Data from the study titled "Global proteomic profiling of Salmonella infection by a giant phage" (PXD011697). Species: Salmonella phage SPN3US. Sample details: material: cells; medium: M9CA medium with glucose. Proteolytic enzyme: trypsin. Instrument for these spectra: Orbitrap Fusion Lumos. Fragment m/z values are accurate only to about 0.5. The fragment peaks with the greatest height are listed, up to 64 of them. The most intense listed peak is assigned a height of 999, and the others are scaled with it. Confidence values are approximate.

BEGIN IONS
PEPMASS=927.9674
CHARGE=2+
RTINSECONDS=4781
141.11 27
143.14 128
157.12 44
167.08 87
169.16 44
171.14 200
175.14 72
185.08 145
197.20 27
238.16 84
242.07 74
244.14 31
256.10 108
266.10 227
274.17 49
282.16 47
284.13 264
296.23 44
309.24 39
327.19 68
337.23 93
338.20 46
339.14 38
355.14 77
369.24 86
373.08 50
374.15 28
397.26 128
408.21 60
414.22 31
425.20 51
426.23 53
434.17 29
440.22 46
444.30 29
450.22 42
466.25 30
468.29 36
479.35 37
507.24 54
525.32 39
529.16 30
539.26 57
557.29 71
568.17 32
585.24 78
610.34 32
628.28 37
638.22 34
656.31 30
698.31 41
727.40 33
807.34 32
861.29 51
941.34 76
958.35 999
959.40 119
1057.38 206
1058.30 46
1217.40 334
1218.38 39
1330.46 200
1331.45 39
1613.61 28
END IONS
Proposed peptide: AVAPSVLC[Carbamidomethyl]VPYLC[Carbamidomethyl]SYR
Conf.: 0.99
PTMs: carbamidomethylation on C8 and carbamidomethylation on C13; Chemical formula: C83H131N21O23S2; Matched intensity: 57%; Protein: Uncharacterized protein (SPN3US_0028, G5DEC1); Residues: 91-106; Order not fixed by the main ion series: A1-V2, P4-S5, S14-Y15
Annotation: 143.14 is a2+; 157.12 is y1-H2O+; 171.14 is b2+; 175.14 is y1+; 242.07 is b3+; 425.20 is y3+; 426.23 is b5+; 507.24 is b6-H2O+; 525.32 is b6+; 529.16 is y8++; 568.17 is y4-NH3+; 585.24 is y4+; 610.34 is a7+; 638.22 is b7+; 698.31 is y5+; 807.34 is y13++; 861.29 is y6+; 941.34 is y7-NH3+; 958.35 is y7+; 959.40 is y7+ 13C; 1057.38 is y8+; 1058.30 is y8+ 13C; 1217.40 is y9+; 1218.38 is y9+ 13C; 1330.46 is y10+; 1331.45 is y10+ 13C; 1613.61 is y13+